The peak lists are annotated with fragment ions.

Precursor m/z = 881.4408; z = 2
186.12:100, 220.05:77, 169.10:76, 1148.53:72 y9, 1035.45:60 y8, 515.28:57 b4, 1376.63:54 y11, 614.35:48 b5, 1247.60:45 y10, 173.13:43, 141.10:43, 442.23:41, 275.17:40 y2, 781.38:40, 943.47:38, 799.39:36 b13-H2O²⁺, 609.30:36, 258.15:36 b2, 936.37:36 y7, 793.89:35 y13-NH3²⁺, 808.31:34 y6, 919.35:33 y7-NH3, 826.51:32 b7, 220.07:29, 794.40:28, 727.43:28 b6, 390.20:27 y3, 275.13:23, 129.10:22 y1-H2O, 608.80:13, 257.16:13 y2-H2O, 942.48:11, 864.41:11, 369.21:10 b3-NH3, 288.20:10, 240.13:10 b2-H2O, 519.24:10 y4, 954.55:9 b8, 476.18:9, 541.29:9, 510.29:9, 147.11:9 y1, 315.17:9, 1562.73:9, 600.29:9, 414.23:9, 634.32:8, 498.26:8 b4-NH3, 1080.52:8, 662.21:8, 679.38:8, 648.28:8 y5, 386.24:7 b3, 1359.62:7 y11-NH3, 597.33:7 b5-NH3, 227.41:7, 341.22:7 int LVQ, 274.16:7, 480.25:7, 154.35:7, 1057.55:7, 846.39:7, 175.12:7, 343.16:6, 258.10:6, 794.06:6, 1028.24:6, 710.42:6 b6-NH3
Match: [Carbamidomethyl]-TVKEVLVQC[Carbamidomethyl]EEDQK
Estimated confidence: 0.40
Not ruled out: TVK[Carbamidomethyl]EVLVQC[Carbamidomethyl]EEDQK (0.35); other (0.25)

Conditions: Source organism: Drosophila melanogaster. Enzyme used for proteolysis: trypsin. How were the spectra acquired? On Q Exactive HF, using HCD.